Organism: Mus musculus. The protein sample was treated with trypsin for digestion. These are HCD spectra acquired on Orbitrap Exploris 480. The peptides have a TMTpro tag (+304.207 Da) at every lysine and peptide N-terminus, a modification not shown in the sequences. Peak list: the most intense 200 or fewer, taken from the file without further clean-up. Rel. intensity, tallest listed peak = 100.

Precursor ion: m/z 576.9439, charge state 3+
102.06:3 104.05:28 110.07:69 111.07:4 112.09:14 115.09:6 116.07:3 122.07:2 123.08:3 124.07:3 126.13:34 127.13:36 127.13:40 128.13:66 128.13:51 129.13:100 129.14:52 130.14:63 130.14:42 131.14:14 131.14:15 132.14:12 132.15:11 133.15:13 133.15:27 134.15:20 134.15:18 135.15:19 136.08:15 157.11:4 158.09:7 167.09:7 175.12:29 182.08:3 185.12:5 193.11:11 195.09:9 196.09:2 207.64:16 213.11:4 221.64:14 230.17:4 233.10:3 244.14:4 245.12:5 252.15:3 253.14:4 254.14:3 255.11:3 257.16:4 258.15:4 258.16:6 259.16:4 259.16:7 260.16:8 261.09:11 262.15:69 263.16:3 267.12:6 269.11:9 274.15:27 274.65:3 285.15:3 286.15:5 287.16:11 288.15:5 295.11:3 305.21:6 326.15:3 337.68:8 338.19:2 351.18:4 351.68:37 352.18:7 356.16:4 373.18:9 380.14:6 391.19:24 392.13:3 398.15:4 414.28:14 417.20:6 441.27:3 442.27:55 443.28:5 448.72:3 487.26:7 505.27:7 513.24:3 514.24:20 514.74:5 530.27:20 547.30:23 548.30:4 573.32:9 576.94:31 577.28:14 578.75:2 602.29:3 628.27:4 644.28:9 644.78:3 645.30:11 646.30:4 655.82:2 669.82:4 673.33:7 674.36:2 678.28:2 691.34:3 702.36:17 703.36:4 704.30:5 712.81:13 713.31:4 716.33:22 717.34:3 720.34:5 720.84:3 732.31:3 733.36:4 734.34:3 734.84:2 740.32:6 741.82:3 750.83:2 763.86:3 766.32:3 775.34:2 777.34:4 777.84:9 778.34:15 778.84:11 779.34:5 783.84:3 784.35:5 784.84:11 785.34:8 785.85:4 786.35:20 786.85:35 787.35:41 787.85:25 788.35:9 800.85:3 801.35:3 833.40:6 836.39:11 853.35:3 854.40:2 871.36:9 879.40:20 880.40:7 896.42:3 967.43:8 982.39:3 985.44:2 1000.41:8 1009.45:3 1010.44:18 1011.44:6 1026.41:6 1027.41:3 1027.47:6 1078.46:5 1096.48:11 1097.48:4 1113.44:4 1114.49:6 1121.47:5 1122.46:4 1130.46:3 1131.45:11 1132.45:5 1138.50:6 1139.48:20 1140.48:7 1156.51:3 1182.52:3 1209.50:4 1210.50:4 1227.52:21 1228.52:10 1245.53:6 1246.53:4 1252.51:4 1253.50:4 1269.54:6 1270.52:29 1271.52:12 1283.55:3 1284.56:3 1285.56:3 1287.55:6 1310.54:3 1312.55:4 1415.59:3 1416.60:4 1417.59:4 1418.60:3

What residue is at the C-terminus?
Arginine, i.e. R.

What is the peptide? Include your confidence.
HMEMYADRESR
How sure: 0.99

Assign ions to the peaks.
102.06 -> imm(E), 104.05 -> imm(M), 110.07 -> imm(H), 112.09 -> imm(R-NH3), 126.13 -> tag reporter, 127.13 -> tag reporter, 127.13 -> tag reporter, 128.13 -> tag reporter, 128.13 -> tag reporter, 129.13 -> tag reporter, 129.14 -> tag reporter, 130.14 -> tag reporter, 130.14 -> tag reporter, 131.14 -> tag reporter, 131.14 -> tag reporter, 132.14 -> tag reporter, 132.15 -> tag reporter, 133.15 -> tag reporter, 133.15 -> tag reporter, 134.15 -> tag reporter, 134.15 -> tag reporter, 135.15 -> tag reporter, 136.08 -> imm(Y), 157.11 -> y1-H2O, 158.09 -> y1-NH3, 175.12 -> y1, 221.64 -> b1^2, 233.10 -> int ME-CO, 244.14 -> y2-H2O, 245.12 -> y2-NH3, 261.09 -> int ME, 262.15 -> y2, 263.16 -> y2 13C, 267.12 -> int MY-CO, 274.15 -> y4^2, 274.65 -> y4^2 13C, 287.16 -> b2^2, 295.11 -> int MY, 305.21 -> intact tag, 351.68 -> b3^2, 352.18 -> b3^2 13C, 373.18 -> y3-H2O, 391.19 -> y3, 392.13 -> int MEM, 414.28 -> a1, 417.20 -> b4^2, 442.27 -> b1, 443.28 -> b1 13C, 448.72 -> y7^2, 514.24 -> y8^2, 514.74 -> y8^2 13C, 530.27 -> y4-NH3, 547.30 -> y4, 548.30 -> y4 13C, 573.32 -> b2, 576.94 -> prec^3, 577.28 -> prec^3 13C, 578.75 -> y9^2, 644.28 -> y10^2, 644.78 -> y10^2 13C, 645.30 -> y5-NH3, 646.30 -> y5-NH3 13C, 669.82 -> b8^2, 674.36 -> a3, 702.36 -> b3, 703.36 -> b3 13C, 716.33 -> y6-NH3, 717.34 -> y6-NH3 13C, 733.36 -> y6, 734.34 -> b9^2, 734.84 -> b9^2 13C, 833.40 -> b4, 879.40 -> y7-NH3, 880.40 -> y7-NH3 13C, 896.42 -> y7, 1009.45 -> y8-H2O, 1010.44 -> y8-NH3, 1011.44 -> y8-NH3 13C, 1027.47 -> y8, 1138.50 -> y9-H2O, 1139.48 -> y9-NH3, 1140.48 -> y9-NH3 13C, 1156.51 -> y9, 1182.52 -> b7, 1269.54 -> y10-H2O, 1270.52 -> y10-NH3, 1271.52 -> y10-NH3 13C, 1287.55 -> y10

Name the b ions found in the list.
b1, b2, b3, b4, b7, b8 and b9.

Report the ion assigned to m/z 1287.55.
The peak at m/z 1287.55 is assigned to y10, which represents the last 10 residues (MEMYADRESR), charge 1+.

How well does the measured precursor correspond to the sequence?
m/z (calc) = 576.9421; error = +3.2 ppm.

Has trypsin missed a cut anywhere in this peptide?
Number missed: 1, directly after R8.